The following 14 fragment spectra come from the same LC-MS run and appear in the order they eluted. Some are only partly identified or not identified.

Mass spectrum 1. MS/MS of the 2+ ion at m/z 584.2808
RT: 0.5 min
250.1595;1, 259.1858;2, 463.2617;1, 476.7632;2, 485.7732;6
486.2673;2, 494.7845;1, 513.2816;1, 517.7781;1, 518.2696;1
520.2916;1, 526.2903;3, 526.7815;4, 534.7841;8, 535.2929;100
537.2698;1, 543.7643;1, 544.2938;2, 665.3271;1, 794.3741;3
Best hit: LR(+6)EQGTES(ph)R(+6)
Conf.: 85%
Other contenders: LR(+6)EQGT(ph)ESR(+6) - 10%
Same sequence; the site is what is uncertain.
Species: Homo sapiens
Ion assignments (best match): 250.1595 y2-98; 259.1858 b2-17; 535.2929 precursor-98^2; 537.2698 y5-98; 665.3271 y6-98; 794.3741 y7-98

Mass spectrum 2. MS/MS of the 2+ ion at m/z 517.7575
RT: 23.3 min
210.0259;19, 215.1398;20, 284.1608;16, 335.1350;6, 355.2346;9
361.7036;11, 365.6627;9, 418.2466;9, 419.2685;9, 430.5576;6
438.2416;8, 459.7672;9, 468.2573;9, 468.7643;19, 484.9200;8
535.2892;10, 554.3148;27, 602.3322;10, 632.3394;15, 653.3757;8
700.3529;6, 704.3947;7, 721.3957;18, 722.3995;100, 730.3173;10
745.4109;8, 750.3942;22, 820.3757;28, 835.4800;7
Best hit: TIS(ph)VSGSTAK(+4)
Conf.: 90%
Species: Homo sapiens
Ion assignments: 215.1398 b2; 284.1608 b3-98; 361.7036 y8-98^2; 418.2466 y9-98^2; 468.7643 precursor-98^2; 554.3148 y6; 653.3757 y7; 722.3995 y8-98; 820.3757 y8; 835.4800 y9-98

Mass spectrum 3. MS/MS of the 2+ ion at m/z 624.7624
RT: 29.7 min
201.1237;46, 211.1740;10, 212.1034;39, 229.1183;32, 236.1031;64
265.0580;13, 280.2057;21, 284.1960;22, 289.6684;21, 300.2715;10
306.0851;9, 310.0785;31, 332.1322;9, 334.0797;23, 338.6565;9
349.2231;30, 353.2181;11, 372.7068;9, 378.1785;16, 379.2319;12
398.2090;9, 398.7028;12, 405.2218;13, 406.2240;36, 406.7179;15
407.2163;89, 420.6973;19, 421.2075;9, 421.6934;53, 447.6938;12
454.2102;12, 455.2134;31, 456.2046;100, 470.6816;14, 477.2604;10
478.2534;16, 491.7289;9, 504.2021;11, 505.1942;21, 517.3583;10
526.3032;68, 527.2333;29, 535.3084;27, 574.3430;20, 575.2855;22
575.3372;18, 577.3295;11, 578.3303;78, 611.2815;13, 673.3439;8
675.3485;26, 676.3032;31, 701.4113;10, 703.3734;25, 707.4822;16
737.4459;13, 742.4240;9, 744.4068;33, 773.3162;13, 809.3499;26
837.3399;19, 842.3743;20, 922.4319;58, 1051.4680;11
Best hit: VELS(ph)ESEEDK(+4)
Conf.: 85%
Species: Homo sapiens
Ion assignments: 201.1237 a2; 229.1183 b2; 378.1785 y3-17; 611.2815 y5; 809.3499 y7-98; 922.4319 y8-98; 1051.4680 y9-98

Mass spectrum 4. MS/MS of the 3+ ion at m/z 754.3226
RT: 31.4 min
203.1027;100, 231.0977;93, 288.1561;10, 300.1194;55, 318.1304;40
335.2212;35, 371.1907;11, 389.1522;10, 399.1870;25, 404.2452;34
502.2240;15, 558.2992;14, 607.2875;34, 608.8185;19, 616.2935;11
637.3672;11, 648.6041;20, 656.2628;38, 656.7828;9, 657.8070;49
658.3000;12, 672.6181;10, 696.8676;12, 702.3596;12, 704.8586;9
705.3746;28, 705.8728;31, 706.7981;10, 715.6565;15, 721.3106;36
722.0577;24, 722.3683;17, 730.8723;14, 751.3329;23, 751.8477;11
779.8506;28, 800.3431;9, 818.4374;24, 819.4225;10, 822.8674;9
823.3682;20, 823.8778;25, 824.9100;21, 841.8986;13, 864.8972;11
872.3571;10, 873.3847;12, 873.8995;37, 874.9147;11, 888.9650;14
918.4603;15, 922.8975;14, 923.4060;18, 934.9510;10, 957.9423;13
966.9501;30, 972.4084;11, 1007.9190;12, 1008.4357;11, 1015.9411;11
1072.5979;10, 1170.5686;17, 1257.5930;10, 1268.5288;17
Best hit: TESVTSGPM(ox)SPEGS(ph)PSK(+4)S(ph)PSK(+4)
Conf.: 95%
Species: Homo sapiens
Ion assignments: 203.1027 a2; 231.0977 b2; 288.1561 internal-SVT; 300.1194 b3-18; 318.1304 b3; 335.2212 y3; 389.1522 internal-SGPM(ox); 399.1870 b4-18; 404.2452 y4-98; 502.2240 y4; 751.3329 y14-98^2; 779.8506 y15-98^2; 800.3431 y14^2; 818.4374 y7; 823.3682 y16-98^2; 872.3571 y16^2; 873.8995 y17-98^2; 922.8975 y17^2; 923.4060 y17^2 M+1; 966.9501 y19-98^2; 972.4084 y18^2; 1015.9411 y19^2; 1170.5686 y11-98; 1257.5930 y12-98; 1268.5288 y11

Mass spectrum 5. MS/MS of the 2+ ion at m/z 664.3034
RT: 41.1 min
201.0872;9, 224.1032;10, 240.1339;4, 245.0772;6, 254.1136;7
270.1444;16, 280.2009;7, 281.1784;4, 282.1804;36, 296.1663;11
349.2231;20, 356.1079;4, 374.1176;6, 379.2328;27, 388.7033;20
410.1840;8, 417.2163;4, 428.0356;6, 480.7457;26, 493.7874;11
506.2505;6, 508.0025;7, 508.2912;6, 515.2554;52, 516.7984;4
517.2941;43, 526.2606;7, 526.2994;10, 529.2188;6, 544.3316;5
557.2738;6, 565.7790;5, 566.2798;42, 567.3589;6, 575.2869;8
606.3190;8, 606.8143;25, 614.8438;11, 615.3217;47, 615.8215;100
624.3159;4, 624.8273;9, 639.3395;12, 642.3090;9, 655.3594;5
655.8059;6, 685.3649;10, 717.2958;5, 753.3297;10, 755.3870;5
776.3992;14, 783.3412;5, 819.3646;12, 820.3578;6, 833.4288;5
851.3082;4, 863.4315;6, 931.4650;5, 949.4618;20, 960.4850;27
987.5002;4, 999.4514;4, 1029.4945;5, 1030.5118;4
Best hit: SLS(ph)PSHLTEDR(+6)
Conf.: 95%
Species: Homo sapiens
Ion assignments: 270.1444 b3-98; 296.1663 y2; 388.7033 y6^2; 480.7457 y8^2; 515.2554 y9-98^2; 526.2606 y4; 639.3395 y5; 776.3992 y6; 863.4315 y7; 960.4850 y8

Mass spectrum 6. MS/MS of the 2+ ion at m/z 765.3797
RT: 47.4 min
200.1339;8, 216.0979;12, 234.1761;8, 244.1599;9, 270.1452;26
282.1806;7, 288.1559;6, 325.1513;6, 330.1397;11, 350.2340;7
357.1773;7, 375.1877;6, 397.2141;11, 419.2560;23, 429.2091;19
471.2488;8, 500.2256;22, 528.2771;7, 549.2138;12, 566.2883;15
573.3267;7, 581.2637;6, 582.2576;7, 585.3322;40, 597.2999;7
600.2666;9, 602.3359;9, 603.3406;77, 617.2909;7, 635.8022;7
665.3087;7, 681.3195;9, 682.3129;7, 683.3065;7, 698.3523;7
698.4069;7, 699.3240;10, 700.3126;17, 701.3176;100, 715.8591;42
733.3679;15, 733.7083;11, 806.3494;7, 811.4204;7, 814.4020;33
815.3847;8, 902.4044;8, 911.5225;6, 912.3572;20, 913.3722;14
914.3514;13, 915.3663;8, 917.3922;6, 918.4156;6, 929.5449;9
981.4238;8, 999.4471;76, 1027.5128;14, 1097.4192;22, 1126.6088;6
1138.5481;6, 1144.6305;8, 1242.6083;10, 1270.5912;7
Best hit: TSVSQNVIPSS(ph)AQK(+4)
Conf.: 95%
Species: Homo sapiens
Ion assignments: 270.1452 b3-18; 288.1559 b3; 330.1397 internal-SQN; 350.2340 y3; 357.1773 b4-18; 375.1877 b4; 419.2560 y4-98; 429.2091 internal-VSQN; 600.2666 b6-17; 603.3406 y6-98; 617.2909 b6; 683.3065 y6-18; 698.3523 b7-18; 701.3176 y6; 814.4020 y7; 929.5449 y9-98; 1027.5128 y9; 1138.5481 y10-17; 1144.6305 y11-98; 1242.6083 y11

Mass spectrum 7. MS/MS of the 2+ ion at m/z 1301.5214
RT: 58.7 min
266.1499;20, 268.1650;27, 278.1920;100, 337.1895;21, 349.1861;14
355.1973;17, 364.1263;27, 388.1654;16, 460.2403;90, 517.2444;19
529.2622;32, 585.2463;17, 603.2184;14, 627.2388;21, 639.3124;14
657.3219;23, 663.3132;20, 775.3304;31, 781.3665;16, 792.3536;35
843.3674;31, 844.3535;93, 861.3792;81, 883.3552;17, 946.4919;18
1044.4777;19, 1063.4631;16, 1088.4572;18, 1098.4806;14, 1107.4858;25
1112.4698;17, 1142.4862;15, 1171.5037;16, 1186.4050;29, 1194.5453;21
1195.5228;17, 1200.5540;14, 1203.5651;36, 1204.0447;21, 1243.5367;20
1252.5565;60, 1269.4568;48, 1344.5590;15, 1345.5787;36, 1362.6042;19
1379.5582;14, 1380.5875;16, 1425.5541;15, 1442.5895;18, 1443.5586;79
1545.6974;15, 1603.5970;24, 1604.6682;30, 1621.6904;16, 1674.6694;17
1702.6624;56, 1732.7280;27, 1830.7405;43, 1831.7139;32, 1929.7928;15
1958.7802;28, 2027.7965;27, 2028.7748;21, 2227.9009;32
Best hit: QGADR(+6)EES(ph)PM(ox)TGVC(cam)VQQS(ph)PVASS
Conf.: 90%
Species: Homo sapiens
Ion assignments: 268.1650 internal-PVA; 355.1973 internal-PVAS; 364.1263 internal-S(ph)PV; 388.1654 internal-C(cam)VQ; 460.2403 y5; 517.2444 b5-17; 529.2622 y6-98; 627.2388 y6; 657.3219 y7-98; 663.3132 b6; 775.3304 b7-17; 792.3536 b7; 861.3792 b8-98; 883.3552 y8; 1044.4777 y10-98; 1362.6042 b13-98; 1443.5586 b13-17; 1545.6974 y15-98; 1603.5970 b14-17; 1621.6904 b15-98; 1702.6624 b15-17; 1958.7802 b17-17

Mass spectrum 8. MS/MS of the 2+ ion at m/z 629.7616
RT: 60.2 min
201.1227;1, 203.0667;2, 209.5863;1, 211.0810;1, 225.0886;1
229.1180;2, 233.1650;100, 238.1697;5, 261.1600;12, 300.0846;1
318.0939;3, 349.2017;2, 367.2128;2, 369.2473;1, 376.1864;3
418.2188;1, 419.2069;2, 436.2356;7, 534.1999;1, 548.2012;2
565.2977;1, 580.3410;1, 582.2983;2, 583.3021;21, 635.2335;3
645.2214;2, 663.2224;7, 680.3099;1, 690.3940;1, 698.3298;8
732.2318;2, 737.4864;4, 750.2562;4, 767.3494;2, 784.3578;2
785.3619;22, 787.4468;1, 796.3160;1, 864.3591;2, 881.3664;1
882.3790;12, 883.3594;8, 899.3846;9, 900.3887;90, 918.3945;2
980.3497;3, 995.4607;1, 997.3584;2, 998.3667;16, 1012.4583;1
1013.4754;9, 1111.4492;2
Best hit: FIDSDFS(ph)ESK(+4)
Conf.: 98%
Species: Homo sapiens
Ion assignments: 201.1227 internal-ID-28; 203.0667 internal-DS; 229.1180 internal-ID; 233.1650 a2; 238.1697 y2; 261.1600 b2; 300.0846 internal-DSD-18; 318.0939 internal-DSD; 349.2017 y3-18; 367.2128 y3; 376.1864 b3; 436.2356 y4-98; 583.3021 y5-98; 698.3298 y6-98; 785.3619 y7-98; 900.3887 y8-98; 980.3497 y8-18; 998.3667 y8; 1013.4754 y9-98; 1111.4492 y9

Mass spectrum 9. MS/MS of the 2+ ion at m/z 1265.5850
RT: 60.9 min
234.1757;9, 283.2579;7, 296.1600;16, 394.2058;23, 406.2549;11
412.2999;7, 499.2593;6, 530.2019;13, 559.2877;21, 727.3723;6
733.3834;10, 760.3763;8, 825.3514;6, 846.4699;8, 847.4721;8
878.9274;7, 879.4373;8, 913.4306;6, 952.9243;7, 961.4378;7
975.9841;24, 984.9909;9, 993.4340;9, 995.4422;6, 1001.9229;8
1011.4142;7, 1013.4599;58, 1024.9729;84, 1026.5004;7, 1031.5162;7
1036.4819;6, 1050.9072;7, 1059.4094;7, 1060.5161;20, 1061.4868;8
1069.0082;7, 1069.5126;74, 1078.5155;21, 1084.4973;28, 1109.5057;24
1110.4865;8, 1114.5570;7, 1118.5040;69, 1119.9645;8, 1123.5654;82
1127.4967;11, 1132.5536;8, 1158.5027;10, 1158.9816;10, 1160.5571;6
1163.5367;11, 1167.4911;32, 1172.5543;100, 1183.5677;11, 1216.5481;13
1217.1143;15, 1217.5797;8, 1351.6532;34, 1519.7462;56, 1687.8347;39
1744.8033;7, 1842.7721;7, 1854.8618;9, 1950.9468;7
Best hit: GEPPTPPS(ph)PAPAPAVAPGGSSESSSGR(+6)
Conf.: 90%
Species: Homo sapiens
Ion assignments: 296.1600 internal-PPT; 499.2593 y5; 530.2019 internal-PPS(ph)PA; 760.3763 y17^2; 878.9274 y20-98^2; 975.9841 y22-98^2; 995.4422 y11-18; 1011.4142 b10; 1013.4599 y11; 1024.9729 y22^2; 1026.5004 y23-98^2; 1084.4973 y12; 1123.5654 y25-98^2; 1163.5367 y25-18^2; 1172.5543 y25^2; 1183.5677 y13; 1351.6532 y15; 1519.7462 y17; 1687.8347 y19; 1950.9468 y22-98

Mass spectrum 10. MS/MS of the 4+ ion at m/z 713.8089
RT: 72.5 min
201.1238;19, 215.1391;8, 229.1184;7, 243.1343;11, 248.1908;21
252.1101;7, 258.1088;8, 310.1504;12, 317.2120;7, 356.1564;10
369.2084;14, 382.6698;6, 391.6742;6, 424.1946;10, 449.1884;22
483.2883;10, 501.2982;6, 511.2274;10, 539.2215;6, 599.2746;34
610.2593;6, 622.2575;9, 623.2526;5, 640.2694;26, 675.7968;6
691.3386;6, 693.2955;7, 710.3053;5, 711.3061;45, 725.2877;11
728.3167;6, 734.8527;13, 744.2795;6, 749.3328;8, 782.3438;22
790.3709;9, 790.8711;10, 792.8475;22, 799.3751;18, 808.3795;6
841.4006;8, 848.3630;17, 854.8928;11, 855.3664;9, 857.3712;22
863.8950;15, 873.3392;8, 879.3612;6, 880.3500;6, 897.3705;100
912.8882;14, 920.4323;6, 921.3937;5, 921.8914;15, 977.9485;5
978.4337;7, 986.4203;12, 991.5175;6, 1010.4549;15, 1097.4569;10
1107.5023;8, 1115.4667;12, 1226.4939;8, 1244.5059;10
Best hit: TAHNSEAADLEESFNEHELEPSS(ph)PK(+4)
Conf.: 95%
Other contenders: TAHNSEAADLEESFNEHELEPS(ph)SPK(+4) - 5%
Same sequence; the site is what is uncertain.
Species: Homo sapiens
Ion assignments (best match): 201.1238 internal-DL-28; 215.1391 internal-LE-28; 229.1184 internal-DL; 243.1343 internal-LE; 248.1908 y2; 252.1101 internal-HN; 258.1088 internal-AAD; 310.1504 b3; 317.2120 y3-98; 356.1564 b7^2; 382.6698 b8-18^2; 391.6742 b8^2; 424.1946 b4; 449.1884 b9^2; 501.2982 y5-98; 511.2274 b5; 599.2746 y5; 610.2593 y10-17^2; 622.2575 b6-18; 640.2694 b6; 675.7968 y11^2; 693.2955 b7-18; 710.3053 y6-18; 711.3061 b7; 728.3167 y6; 749.3328 y12^2; 782.3438 b8; 792.8475 y13^2; 808.3795 y14-98^2; 841.4006 y7; 848.3630 y22^3; 857.3712 y14^2; 879.3612 b9-18; 880.3500 b9-17; 897.3705 b9; 912.8882 y15-18^2; 921.8914 y15^2; 978.4337 y16^2; 1010.4549 b10; 1107.5023 y9

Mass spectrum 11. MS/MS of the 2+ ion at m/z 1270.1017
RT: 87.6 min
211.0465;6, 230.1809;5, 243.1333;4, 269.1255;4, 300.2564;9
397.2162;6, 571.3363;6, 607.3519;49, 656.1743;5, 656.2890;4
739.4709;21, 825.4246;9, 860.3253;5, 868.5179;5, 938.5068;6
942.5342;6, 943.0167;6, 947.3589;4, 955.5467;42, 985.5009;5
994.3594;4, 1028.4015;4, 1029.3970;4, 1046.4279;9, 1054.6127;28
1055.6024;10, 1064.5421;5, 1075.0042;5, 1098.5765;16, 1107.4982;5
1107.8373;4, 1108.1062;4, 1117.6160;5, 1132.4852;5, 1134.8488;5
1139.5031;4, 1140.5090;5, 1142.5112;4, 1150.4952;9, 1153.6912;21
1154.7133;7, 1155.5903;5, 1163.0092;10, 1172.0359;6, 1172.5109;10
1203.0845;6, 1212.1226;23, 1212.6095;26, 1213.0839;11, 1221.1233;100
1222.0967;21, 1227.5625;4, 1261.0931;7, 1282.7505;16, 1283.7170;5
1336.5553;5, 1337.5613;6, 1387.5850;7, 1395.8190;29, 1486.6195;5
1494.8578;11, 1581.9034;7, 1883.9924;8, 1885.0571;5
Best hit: MNS(ph)QDSNTSVLEVVSEK(+4)PLSER(+6)
Conf.: 95%
Species: Homo sapiens
Ion assignments: 230.1809 internal-K(+4)P; 243.1333 internal-LE; 397.2162 y3; 607.3519 y5; 656.1743 b5; 739.4709 y6; 860.3253 b8-98; 868.5179 y7; 938.5068 y8-17; 942.5342 y17^2; 947.3589 b9-98; 955.5467 y8; 1046.4279 b10-98; 1054.6127 y9; 1098.5765 y20-98^2; 1153.6912 y10; 1155.5903 y21-98^2; 1221.1233 precursor-98^2; 1261.0931 precursor-18^2; 1395.8190 y12; 1494.8578 y13; 1581.9034 y14

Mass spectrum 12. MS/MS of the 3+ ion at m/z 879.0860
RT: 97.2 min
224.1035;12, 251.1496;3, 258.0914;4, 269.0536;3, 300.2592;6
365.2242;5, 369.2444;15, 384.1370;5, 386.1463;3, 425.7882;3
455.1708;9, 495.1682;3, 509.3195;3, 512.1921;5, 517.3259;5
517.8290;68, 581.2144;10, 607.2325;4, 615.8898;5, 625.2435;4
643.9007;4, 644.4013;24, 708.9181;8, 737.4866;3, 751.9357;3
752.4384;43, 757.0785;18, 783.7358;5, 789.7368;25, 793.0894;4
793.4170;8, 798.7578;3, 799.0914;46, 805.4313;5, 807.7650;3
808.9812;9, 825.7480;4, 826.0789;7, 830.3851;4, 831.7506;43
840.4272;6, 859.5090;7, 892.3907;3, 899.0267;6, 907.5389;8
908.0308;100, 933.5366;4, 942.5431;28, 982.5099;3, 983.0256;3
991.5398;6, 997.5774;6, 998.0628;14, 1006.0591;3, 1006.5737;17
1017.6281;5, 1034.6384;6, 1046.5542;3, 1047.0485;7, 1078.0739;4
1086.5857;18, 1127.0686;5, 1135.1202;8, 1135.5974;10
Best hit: TS(ph)PC(cam)QS(ph)PTISEGPVPSLPIR(+6)PSR(+6)
Conf.: 75%
Other contenders: T(ph)SPC(cam)QS(ph)PTISEGPVPSLPIR(+6)PSR(+6) - 20%
Same sequence; the site is what is uncertain.
Species: Homo sapiens
Ion assignments (best match): 258.0914 internal-PC(cam); 269.0536 b2; 365.2242 y3; 369.2444 y6^2; 425.7882 y7^2; 509.3195 y9-17^2; 517.8290 y9^2; 615.8898 y11^2; 644.4013 y12^2; 708.9181 y13^2; 737.4866 y6; 752.4384 y14^2; 789.7368 y21^3; 808.9812 y15^2; 859.5090 y16^2; 899.0267 y17-18^2; 908.0308 y17^2; 942.5431 y18-98^2; 983.0256 y18-17^2; 1006.5737 y19-98^2; 1017.6281 y9-17; 1046.5542 y19-18^2; 1047.0485 y19-17^2; 1086.5857 y20-98^2; 1127.0686 y20-17^2; 1135.1202 y21-98^2

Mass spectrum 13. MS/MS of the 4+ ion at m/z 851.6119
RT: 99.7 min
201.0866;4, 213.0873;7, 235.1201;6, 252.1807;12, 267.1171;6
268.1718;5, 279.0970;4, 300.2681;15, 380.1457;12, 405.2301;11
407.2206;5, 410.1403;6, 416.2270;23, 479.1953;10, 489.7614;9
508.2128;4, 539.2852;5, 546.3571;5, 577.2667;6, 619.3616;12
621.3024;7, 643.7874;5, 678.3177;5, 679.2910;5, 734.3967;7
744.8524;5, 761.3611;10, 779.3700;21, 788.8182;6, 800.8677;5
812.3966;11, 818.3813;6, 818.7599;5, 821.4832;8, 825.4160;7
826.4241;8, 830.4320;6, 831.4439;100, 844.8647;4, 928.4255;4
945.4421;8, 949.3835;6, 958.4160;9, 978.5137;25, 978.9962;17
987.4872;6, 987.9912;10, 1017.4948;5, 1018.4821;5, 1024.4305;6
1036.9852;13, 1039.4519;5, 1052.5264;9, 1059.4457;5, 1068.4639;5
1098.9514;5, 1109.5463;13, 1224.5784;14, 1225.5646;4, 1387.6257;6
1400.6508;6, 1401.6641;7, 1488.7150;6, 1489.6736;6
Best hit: ASDPHLGTPS(ph)PEDC(cam)ELETYDMFPDTIHSR(+6)
Conf.: 98%
Species: Homo sapiens
Ion assignments: 213.0873 internal-DP; 235.1201 internal-PH; 268.1718 y2; 279.0970 internal-YD; 380.1457 internal-TYD; 405.2301 y3; 407.2206 y7-18^2; 410.1403 internal-YDM; 416.2270 y7^2; 489.7614 y8^2; 508.2128 b5; 619.3616 y5; 621.3024 b6; 643.7874 b13-98^2; 678.3177 b7; 734.3967 y6; 744.8524 y12^2; 761.3611 b8-18; 779.3700 b8; 800.8677 y13-17^2; 831.4439 y7; 844.8647 b16-98^2; 945.4421 b10-98; 949.3835 b17-18^2; 978.5137 y8; 1059.4457 y17-17^2; 1098.9514 b20-98^2; 1109.5463 y9; 1224.5784 y10; 1387.6257 y11; 1488.7150 y12

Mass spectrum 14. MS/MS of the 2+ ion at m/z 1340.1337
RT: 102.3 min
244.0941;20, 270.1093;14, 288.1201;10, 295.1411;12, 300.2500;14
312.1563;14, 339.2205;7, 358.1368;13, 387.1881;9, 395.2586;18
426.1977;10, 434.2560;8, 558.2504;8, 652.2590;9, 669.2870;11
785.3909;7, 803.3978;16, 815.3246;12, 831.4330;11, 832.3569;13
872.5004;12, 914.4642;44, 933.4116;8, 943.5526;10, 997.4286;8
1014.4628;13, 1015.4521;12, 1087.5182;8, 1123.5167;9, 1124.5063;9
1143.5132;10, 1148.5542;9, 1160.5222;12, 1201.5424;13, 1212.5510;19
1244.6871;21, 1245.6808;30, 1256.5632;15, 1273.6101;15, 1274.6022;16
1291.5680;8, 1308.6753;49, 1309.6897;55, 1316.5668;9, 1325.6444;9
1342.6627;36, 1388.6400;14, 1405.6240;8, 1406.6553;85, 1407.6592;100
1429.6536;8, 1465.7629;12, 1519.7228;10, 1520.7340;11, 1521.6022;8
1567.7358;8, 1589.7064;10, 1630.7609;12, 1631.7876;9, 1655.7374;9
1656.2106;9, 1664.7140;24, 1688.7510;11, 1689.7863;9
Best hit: NENPVDYTVQIPPSTTYAIT(ph)PM(ox)K(+4)
Conf.: 85%
Species: Homo sapiens
Ion assignments: 244.0941 b2; 312.1563 internal-PVD; 358.1368 b3; 387.1881 internal-PSTT; 426.1977 internal-NPVD; 652.2590 b6-17; 669.2870 b6; 815.3246 b7-17; 832.3569 b7; 933.4116 b8; 1014.4628 b9-18; 1015.4521 b9-17; 1143.5132 b10-17; 1148.5542 y10-64; 1160.5222 b10; 1212.5510 y10; 1256.5632 b11-17; 1273.6101 b11; 1274.6022 y22-17^2; 1308.6753 y12-98; 1309.6897 y12-98 M+1; 1342.6627 y12-64; 1388.6400 y12-18; 1406.6553 y12; 1407.6592 y12 M+1; 1519.7228 y13; 1520.7340 y13 M+1; 1630.7609 y14-17

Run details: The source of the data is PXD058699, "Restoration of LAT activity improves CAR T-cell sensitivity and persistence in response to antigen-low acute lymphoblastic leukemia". The biological material was derived from Homo sapiens. Experimental condition: strain: Jurkat (CD22BBz CAR clone) co-incubated with NALM6; material: cells; time: 15 min co-incubation; extract: phosphopeptides (TiO2 and Fe-NTA enrichment); fraction: high pH fraction 5. For digestion, trypsin was used. Acquisition: HCD on Q Exactive HF-X.